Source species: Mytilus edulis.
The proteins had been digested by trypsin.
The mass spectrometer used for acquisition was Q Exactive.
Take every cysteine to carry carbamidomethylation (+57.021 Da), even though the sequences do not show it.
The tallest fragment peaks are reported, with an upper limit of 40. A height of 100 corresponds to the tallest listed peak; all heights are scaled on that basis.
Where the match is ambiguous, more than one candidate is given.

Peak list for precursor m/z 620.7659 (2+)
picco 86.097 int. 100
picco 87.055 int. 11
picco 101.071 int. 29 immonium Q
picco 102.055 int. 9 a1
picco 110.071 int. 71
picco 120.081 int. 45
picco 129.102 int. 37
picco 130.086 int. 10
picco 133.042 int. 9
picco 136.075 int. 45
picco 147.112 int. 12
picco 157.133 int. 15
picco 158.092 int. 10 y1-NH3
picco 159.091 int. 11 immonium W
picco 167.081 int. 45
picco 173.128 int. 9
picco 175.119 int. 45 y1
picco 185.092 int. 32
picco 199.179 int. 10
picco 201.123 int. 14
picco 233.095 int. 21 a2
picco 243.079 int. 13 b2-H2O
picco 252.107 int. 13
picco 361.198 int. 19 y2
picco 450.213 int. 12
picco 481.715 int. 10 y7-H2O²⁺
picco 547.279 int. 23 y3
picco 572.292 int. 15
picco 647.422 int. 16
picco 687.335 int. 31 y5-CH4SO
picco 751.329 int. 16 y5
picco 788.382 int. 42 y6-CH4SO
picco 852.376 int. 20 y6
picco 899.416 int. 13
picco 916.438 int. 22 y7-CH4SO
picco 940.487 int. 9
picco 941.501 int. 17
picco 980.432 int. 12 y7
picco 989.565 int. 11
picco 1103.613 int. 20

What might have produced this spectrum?
EMQTGM[Oxidation]WWR
Assignment confidence: secure, 99%

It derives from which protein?
SLC25A23S (MEDL_18831, A0A8S3RCR9), residues 185 to 193.